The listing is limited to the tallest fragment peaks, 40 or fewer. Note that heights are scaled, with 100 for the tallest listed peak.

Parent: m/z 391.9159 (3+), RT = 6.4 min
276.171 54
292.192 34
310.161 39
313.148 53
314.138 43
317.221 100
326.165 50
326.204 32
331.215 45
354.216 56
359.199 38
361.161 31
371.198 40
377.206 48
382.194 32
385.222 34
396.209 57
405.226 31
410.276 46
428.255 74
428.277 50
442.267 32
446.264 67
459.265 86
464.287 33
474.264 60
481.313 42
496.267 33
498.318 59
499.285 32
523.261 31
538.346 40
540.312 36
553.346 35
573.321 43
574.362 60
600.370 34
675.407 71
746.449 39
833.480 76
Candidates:
1) KLVSATKEGLK: 99%
Chemical formula: C52H96N14O16; Theoretical neutral mass: 1172.7129 Da; Precursor mass error: +11.1 ppm; Backbone bonds with an ion: 6 of 10; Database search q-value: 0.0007
Explained peaks:
* 317.221 = y3
* 410.276 = b4-H2O
* 428.255 = y4-H2O
* 446.264 = y4
* 481.313 = b5-H2O
* 574.362 = y5
* 600.370 = b6
* 675.407 = y6
* 746.449 = y7
* 833.480 = y8

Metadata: The sample was sourced from Hordeum vulgare. Formaldehyde-fixed flow-sorted chromosomes were decrosslinked by heat, DNA digested by nuclease, proteins digested with trypsin in-gel or in-solution, peptides fractionated by SCX or reversed-phase microgradient, then nanoLC-MS/MS on a maXis UHR-Q-TOF, top-5 data-dependent CID. Sample conditions: strain: Morex. Proteins were cut into peptides with trypsin. MS used: maXis.